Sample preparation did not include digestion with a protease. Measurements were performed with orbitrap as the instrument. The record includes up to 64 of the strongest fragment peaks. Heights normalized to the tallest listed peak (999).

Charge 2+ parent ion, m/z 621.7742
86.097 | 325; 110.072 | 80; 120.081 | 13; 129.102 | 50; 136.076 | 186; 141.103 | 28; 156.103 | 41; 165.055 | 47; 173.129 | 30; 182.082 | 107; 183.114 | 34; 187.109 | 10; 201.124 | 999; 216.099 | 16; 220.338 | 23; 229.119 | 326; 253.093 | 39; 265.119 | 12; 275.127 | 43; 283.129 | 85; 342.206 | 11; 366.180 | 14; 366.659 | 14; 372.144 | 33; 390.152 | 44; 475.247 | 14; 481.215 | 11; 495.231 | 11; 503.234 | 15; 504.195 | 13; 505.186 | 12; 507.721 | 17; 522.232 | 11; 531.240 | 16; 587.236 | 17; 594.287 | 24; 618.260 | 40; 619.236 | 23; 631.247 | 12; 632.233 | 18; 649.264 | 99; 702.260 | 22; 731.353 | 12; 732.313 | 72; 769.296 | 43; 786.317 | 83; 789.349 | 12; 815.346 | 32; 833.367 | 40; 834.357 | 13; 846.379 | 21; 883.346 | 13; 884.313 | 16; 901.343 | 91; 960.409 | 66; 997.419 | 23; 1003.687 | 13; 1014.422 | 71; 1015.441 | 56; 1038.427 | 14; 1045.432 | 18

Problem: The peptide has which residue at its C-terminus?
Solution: It is tyrosine (Y).

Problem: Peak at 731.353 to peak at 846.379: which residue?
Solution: gap=115.026; residue=aspartate (D); residue mass=115.027

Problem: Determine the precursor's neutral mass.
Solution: Evaluating 2 × (m/z − 1.00728) gives 1241.534 Da.

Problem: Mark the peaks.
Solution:
immonium L/I 86.097
immonium H 110.072
immonium Y 136.076
y1+ 182.082
a2+ 201.124
internal NT 216.099
b2+ 229.119
internal DH 253.093
y2-H2O+ 265.119
internal HH 275.127
y2+ 283.129
b3+ 342.206
b6++ 366.180
internal DHH 390.152
internal IDHH 503.234
internal HHDN 504.195
y8++ 507.721
b9-H2O++ 522.232
b9++ 531.240
b5+ 594.287
y5-H2O+ 631.247
y5-NH3+ 632.233
y5+ 649.264
b6+ 731.353
y6-NH3+ 769.296
y6+ 786.317
b7+ 846.379
y7-H2O+ 883.346
y7-NH3+ 884.313
y7+ 901.343
b8+ 960.409
y8-NH3+ 997.419
y8+ 1014.422

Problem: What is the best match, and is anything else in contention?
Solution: DIIDHHDNTY
Probability: 99%

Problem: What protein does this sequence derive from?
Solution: Filamin-A (FLNA, P21333), residues 924 to 933.

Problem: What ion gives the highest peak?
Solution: m/z 201.124 represents a2+, namely the first 2 residues (DI), charge 1+, minus CO.